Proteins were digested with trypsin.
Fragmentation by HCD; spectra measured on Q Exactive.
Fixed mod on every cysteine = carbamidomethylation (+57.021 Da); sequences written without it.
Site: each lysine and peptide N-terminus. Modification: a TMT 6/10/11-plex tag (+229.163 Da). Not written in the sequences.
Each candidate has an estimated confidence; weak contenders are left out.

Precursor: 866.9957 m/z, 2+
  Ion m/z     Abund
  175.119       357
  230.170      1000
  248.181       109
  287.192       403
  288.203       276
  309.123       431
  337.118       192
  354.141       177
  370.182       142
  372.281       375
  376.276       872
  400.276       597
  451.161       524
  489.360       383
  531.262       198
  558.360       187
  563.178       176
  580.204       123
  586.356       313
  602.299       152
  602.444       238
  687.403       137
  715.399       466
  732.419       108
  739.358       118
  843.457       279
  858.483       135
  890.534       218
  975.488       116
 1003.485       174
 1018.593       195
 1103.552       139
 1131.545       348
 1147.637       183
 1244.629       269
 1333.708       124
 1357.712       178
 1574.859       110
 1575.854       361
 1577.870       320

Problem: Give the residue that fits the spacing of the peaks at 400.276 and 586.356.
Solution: Here the gap is 186.080, a match for tryptophan (W) with its residue mass of 186.079.

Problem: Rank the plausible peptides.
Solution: GLWEQCQLLK
Confidence: high, 99%

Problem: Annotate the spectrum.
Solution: {"230.170": "intact tag", "287.192": "b1", "372.281": "a2", "376.276": "y1", "400.276": "b2", "489.360": "y2", "558.360": "a3", "586.356": "b3", "602.444": "y3", "687.403": "a4", "715.399": "b4", "843.457": "b5", "858.483": "parent-NH3²⁺", "890.534": "y5", "975.488": "a6", "1003.485": "b6", "1018.593": "y6", "1103.552": "a7", "1131.545": "b7", "1147.637": "y7", "1244.629": "b8", "1333.708": "y8", "1357.712": "b9"}

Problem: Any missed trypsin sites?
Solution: No, none.